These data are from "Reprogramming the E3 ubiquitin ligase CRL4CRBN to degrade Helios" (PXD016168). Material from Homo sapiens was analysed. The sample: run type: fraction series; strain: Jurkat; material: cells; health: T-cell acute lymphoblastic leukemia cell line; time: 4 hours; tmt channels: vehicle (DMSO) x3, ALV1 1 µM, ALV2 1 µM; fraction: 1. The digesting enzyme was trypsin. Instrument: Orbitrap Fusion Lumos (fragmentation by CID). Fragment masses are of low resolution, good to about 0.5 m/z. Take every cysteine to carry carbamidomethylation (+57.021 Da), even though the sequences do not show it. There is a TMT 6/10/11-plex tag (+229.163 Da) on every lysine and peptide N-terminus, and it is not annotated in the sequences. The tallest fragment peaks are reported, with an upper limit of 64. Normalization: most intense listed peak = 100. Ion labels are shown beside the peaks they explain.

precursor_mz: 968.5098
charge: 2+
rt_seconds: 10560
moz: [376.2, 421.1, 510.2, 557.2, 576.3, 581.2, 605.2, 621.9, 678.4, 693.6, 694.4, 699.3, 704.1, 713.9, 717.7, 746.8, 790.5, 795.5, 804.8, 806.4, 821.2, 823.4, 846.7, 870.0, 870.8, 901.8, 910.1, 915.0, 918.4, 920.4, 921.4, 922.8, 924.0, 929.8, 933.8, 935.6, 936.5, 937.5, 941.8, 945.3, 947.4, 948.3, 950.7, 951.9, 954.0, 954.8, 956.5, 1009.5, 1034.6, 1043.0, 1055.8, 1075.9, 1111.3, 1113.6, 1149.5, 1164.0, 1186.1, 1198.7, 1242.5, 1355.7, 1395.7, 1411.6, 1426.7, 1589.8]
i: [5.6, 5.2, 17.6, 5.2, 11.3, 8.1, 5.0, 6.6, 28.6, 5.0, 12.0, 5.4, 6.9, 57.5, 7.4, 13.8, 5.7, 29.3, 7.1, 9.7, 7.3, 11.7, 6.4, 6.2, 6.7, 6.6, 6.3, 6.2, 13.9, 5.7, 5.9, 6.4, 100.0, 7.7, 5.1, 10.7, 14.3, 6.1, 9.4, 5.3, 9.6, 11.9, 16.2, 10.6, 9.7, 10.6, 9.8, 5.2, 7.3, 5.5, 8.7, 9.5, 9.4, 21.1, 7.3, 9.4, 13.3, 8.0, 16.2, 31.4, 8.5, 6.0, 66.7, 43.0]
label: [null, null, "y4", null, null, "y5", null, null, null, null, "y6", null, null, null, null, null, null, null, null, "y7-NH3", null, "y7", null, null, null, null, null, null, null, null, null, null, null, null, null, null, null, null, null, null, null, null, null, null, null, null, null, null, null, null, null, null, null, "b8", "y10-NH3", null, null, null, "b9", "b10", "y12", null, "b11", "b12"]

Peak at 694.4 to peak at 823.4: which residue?
Peak-to-peak difference 129.0; matches glutamate (E), residue mass 129.0.

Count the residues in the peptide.
Residues: 15.

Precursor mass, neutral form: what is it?
M = (m/z − 1.00728) × 2 = 1935.005 Da.

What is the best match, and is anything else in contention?
LVVTQEDVELAYQEA, 99%

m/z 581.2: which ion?
The annotation at m/z 581.2 is y5, which stands for the last 5 residues (AYQEA), charge 1+.

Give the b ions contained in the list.
b8, b9, b10, b11 and b12.